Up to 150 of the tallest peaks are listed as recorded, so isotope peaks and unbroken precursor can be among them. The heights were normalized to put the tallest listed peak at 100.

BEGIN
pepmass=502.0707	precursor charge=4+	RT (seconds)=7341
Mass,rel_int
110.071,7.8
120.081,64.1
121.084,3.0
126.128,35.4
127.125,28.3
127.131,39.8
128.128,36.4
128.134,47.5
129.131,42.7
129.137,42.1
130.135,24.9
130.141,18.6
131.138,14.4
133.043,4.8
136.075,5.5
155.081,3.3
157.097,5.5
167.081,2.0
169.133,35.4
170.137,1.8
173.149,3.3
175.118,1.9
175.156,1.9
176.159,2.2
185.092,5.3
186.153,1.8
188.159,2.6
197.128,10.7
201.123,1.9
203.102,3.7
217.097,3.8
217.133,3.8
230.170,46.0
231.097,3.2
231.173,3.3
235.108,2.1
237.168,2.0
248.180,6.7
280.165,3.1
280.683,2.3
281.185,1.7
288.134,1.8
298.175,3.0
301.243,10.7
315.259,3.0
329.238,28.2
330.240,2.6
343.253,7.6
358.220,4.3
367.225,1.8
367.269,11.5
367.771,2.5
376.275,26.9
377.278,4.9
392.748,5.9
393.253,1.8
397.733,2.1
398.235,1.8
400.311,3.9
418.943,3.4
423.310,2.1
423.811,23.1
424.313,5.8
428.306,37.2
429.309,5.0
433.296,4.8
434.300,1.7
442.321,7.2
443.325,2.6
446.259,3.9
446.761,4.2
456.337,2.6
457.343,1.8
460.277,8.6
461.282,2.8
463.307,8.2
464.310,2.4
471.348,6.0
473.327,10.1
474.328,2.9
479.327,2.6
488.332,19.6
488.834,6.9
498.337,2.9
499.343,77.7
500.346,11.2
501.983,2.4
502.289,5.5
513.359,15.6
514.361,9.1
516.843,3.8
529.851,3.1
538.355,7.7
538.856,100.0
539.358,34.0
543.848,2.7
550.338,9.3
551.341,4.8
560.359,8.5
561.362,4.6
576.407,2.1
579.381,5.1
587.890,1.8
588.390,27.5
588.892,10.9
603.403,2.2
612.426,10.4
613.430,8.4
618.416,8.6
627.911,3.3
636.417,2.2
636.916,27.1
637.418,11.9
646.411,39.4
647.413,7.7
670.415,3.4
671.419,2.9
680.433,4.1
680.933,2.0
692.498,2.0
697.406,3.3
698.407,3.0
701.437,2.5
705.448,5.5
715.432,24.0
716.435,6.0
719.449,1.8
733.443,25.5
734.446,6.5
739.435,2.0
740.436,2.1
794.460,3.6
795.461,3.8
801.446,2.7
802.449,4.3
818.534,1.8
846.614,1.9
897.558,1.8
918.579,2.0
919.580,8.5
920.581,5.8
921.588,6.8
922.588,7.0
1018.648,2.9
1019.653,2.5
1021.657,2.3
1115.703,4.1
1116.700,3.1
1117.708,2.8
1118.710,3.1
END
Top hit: [TMT6plex]-VVAFSPVTELK[TMT6plex]K[TMT6plex] (prob. 0.99)
Precursor error: -2.7 ppm
Matched intensity: 77%
Bond coverage: 11 of 11
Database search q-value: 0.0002
Protein match: ATP-dependent 6-phosphofructokinase, liver type (Pfkl, P12382)
Ions assigned: 538.856 y5++; 499.343 b3; 120.081 immonium F; 128.134 tag reporter; 230.170 cleaved tag; 129.131 tag reporter; 129.137 tag reporter; 127.131 tag reporter; 646.411 b4; 428.306 b2; 128.128 tag reporter; 126.128 tag reporter; 169.133 internal-PV-CO; 539.358 y5++ iso1; 127.125 tag reporter; 329.238 b1; 588.390 y6++; 636.916 y7++; 376.275 y1; 733.443 b5; 130.135 tag reporter; 715.432 b5-H2O; 423.811 y3++; 488.332 y4++; 130.141 tag reporter; 131.138 tag reporter; 637.418 y7++ iso1; 367.269 y2++; 500.346 b3 iso1; 588.892 y6++ iso1; 301.243 a1; 197.128 internal-PV; 618.416 a4; 647.413 b4 iso1; 488.834 y4++ iso1; 734.446 b5 iso1; 716.435 b5-H2O iso1; 471.348 a3; 424.313 y3++ iso1; 157.097 internal-SP-CO; 705.448 a5; 185.092 internal-SP; 579.381 y6-H2O++; 429.309 b2 iso1; 377.278 y1 iso1; 680.433 y8++; 400.311 a2; 217.097 internal-FS-H2O; 203.102 internal-TE-CO; 231.173 cleaved tag iso1; 627.911 y7-H2O++; 231.097 internal-TE; 280.165 internal-PVT-H2O; 529.851 y5-H2O++; 298.175 internal-PVT; 121.084 immonium F iso1; 330.240 b1 iso1; 479.327 y4-H2O++; 701.437 internal-TELK[TMT6plex]; 367.771 y2++ iso1; 235.108 internal-FS; 680.933 y8++ iso1; 167.081 internal-SP-H2O; 201.123 internal-VT; 846.614 y3; 897.558 internal-PVTELK[TMT6plex]; 170.137 internal-PV-CO iso1

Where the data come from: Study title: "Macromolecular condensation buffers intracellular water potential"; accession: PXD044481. Material from Mus musculus was analysed. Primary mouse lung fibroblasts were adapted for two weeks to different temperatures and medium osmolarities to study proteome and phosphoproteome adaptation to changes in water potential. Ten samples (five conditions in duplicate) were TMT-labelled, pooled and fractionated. Peptides were produced with trypsin as the protease. The instrument was Q Exactive, and the fragmentation method was HCD.